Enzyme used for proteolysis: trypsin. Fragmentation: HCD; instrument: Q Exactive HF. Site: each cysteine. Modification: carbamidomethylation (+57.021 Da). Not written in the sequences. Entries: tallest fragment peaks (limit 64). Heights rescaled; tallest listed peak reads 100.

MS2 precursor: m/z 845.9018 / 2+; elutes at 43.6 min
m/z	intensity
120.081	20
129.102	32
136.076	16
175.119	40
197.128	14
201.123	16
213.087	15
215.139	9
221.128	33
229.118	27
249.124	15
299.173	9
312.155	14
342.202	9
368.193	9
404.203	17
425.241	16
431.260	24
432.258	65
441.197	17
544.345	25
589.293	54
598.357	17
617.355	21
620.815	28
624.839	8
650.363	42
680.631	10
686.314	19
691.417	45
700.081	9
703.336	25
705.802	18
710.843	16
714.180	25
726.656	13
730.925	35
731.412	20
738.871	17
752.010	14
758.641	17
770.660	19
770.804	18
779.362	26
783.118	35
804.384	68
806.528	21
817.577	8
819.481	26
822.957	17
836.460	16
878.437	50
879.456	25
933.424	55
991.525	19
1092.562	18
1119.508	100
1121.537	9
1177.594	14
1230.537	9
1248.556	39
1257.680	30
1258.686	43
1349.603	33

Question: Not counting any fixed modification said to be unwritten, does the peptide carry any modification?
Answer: No reportable modification.

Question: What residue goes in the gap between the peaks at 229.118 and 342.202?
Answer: The spacing comes out at 113.084. That corresponds to leucine or isoleucine (L/I), residue mass 113.084.

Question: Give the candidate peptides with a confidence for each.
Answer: IDLTEWETNPESTR
Probability correct: 99%
Competing matches: n/a

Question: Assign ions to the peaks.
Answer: y9 1119.508, y7 804.384, y8 933.424, y5 589.293, y1 175.119, y10 1248.556, y11 1349.603, b2 229.118, y6 703.336, y6-NH3 686.314, b4-H2O 425.241, a2 201.123, y10-H2O 1230.537, b3 342.202

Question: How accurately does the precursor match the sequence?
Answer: The expected m/z is 845.8996, making the error +2.6 ppm.

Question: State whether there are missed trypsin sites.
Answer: None present.

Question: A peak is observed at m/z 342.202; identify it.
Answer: Peak m/z 342.202 -> b3: the first 3 residues (IDL), charge 1+.